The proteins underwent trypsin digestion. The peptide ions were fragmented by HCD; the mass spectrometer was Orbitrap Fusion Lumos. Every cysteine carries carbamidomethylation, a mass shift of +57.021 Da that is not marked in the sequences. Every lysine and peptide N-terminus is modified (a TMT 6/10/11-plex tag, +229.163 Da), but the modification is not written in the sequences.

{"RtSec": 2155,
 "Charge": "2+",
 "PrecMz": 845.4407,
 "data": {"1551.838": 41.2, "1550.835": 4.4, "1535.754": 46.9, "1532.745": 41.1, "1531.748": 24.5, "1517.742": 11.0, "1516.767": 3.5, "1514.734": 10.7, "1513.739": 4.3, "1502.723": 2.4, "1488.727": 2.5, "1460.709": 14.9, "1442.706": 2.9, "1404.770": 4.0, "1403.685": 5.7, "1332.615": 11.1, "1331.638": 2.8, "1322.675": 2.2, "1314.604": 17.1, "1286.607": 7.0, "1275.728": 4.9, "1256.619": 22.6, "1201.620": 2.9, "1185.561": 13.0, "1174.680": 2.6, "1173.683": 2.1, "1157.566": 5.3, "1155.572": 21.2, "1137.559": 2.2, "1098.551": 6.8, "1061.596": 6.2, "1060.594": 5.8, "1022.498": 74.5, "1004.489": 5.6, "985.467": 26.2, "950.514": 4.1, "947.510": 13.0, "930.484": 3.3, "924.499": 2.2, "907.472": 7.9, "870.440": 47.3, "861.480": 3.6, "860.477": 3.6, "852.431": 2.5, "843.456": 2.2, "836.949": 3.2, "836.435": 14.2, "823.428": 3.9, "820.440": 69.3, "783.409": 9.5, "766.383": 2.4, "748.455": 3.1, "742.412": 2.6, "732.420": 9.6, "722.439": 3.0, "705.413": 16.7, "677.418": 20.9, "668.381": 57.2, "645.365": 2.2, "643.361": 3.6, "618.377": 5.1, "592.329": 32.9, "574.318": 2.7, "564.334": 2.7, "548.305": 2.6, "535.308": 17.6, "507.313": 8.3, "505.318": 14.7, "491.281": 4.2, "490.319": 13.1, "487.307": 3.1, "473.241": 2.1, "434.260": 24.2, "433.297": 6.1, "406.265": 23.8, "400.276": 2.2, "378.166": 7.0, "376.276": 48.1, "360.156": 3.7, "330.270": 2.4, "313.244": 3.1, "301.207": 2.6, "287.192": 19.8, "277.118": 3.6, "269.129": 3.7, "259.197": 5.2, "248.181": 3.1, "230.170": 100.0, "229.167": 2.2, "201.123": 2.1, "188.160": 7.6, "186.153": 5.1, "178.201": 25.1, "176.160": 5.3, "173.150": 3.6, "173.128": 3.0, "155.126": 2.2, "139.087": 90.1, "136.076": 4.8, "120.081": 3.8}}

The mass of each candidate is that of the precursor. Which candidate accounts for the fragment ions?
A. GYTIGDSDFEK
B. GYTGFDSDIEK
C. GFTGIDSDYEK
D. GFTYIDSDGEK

C (GFTGIDSDYEK). Tally of matched b and y ions: 7 for A, 6 for B, 20 for C and 10 for D.

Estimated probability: 0.99
Marked peaks:
120.08,immonium F
136.08,immonium Y
230.17,whole tag
259.20,a1
287.19,b1
376.28,y1
406.27,a2
434.26,b2
487.31,y2-H2O
505.32,y2
507.31,a3
535.31,b3
564.33,a4
574.32,b4-H2O
592.33,b4
668.38,y3
677.42,a5
705.41,b5
766.38,y4-NH3
783.41,y4
820.44,b6
836.44,precursor-H2O 2+
852.43,y5-H2O
870.44,y5
907.47,b7
985.47,y6
1004.49,b8-H2O
1022.50,b8
1098.55,y7
1137.56,y8-H2O
1155.57,y8
1157.57,a9
1185.56,b9
1256.62,y9
1286.61,a10
1314.60,b10
1403.69,y10